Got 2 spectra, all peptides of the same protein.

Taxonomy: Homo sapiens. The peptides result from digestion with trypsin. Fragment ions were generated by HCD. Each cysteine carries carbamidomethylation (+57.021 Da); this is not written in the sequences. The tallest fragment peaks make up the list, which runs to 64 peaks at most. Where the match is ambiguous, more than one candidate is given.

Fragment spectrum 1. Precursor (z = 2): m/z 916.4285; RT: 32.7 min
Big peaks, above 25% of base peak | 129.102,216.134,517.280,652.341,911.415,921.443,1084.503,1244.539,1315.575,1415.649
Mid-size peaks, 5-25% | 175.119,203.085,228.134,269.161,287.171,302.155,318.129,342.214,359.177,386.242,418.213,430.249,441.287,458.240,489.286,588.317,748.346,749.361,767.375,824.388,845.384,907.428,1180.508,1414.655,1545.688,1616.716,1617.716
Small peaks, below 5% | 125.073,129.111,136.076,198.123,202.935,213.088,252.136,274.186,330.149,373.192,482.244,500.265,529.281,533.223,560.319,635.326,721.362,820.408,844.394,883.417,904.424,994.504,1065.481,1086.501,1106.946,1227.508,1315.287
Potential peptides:
* SKAMVACYPGN[Deamidated]GTGYVR | 99%
Peak annotations: 136.076 Imm-Y, 175.119 y1, 198.123 b2-H2O, 203.085 internal AM, 216.134 b2, 269.161 b3-H2O, 274.186 y2, 287.171 b3, 302.155 internal AMV, 373.192 internal AMVA, 418.213 b4, 430.249 internal KAMV, 489.286 a5, 517.280 b5, 560.319 a6, 588.317 b6, 652.341 y6, 748.346 b7, 749.361 y7-H2O, 767.375 y7, 824.388 y8, 883.417 a8, 904.424 y9-NH3, 907.428 prec-H2O(2+), 911.415 b8, 921.443 y9, 1065.481 b10, 1084.503 y10, 1180.508 b11, 1227.508 y11-NH3, 1244.539 y11, 1315.575 y12, 1414.655 y13, 1415.649 y13 isotope, 1545.688 y14, 1616.716 y15, 1617.716 y15 isotope

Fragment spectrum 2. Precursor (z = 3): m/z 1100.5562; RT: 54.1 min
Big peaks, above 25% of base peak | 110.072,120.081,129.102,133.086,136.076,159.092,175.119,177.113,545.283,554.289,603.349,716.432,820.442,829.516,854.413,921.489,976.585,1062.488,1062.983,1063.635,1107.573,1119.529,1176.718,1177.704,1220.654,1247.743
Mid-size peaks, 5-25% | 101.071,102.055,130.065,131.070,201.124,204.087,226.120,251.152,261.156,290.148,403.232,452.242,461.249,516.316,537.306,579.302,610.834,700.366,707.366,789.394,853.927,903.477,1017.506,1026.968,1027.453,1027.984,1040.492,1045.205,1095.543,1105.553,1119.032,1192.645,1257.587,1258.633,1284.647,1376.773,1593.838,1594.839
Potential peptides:
* HLRGDQITWIGGNEEGCEAISFLLSLIDR | 99%
Peak annotations: 101.071 Imm-Q, 102.055 Imm-E, 110.072 Imm-H, 120.081 Imm-F, 159.092 Imm-W, 175.119 y1, 201.124 internal IS, 251.152 b2, 290.148 y2, 403.232 y3, 452.242 b8-H2O(2+), 461.249 b8(2+), 516.316 y4, 545.283 b9-H2O(2+), 554.289 b9(2+), 579.302 b5, 603.349 y5, 610.834 b10(2+), 707.366 b6, 716.432 y6, 789.394 b14(2+), 820.442 b7, 829.516 y7, 853.927 b15(2+), 903.477 b8-H2O, 921.489 b8, 976.585 y8, 1026.968 b18(2+), 1040.492 y19(2+), 1062.488 b19(2+), 1062.983 b19(2+) isotope, 1063.635 y9, 1107.573 b9, 1119.032 b20(2+), 1119.529 b20(2+) isotope, 1176.718 y10, 1220.654 b10, 1247.743 y11, 1376.773 y12, 1593.838 y14, 1594.839 y14 isotope

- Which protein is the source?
  Prolyl hydroxylase EGLN3 (EGLN3, Q9H6Z9).

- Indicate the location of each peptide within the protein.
  HLRGDQITWIGGNEEGCEAISFLLSLIDR (72-100), SKAMVACYPGNGTGYVR (118-134).

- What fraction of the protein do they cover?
  Sequence coverage: 46/239 residues, 19%.